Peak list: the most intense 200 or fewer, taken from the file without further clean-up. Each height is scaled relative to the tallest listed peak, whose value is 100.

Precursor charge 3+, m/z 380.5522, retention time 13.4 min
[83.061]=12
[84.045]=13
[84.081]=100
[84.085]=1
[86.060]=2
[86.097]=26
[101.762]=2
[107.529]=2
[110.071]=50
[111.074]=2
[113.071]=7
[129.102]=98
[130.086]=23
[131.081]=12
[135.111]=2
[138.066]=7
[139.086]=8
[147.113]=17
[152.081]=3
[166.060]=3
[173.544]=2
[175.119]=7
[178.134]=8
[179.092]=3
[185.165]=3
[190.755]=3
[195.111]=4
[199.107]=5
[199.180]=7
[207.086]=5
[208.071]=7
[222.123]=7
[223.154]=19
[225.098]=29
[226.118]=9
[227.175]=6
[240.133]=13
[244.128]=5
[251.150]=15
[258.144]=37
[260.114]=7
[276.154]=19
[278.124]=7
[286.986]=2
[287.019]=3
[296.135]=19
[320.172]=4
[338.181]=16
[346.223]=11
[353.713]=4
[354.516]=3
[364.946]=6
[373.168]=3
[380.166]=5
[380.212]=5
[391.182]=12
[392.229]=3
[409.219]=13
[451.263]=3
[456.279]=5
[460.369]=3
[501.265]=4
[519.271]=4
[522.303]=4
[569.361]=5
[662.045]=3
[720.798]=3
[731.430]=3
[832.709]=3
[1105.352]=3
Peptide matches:
  ASHILVKDEK, probability 99%
Modified residues: none
Formula: C50H86N14O16
Precursor error: +0.1 ppm
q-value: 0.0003
Source protein: Foldase protein PrsA (prsA1, A0A0B6AK23)
Organism: Priestia megaterium
Fragment ions:
84.045,imm(E-H2O)
84.081,imm(K-NH3)
86.097,imm(L/I)
110.071,imm(H)
111.074,imm(H) 13C
129.102,y(1)-H2O
130.086,y(1)-NH3
131.081,a(2)
147.113,y(1)
258.144,y(2)-H2O
276.154,y(2)
278.124,b(3)-H2O
296.135,b(3)
320.172,int(SHI-H2O)
338.181,int(SHI)
373.168,y(3)-H2O
391.182,y(3)
409.219,b(4)
451.263,int(SHIL)
456.279,int(LVKD)
501.265,y(4)-H2O
522.303,b(5)
731.430,y(6)

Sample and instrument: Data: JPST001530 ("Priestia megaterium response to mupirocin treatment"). Sample: Priestia megaterium NBRC 15308 = ATCC 14581. Sample details: strain: NBRC 15308 (ATCC 14581). The digestion used trypsin. Run on Q Exactive.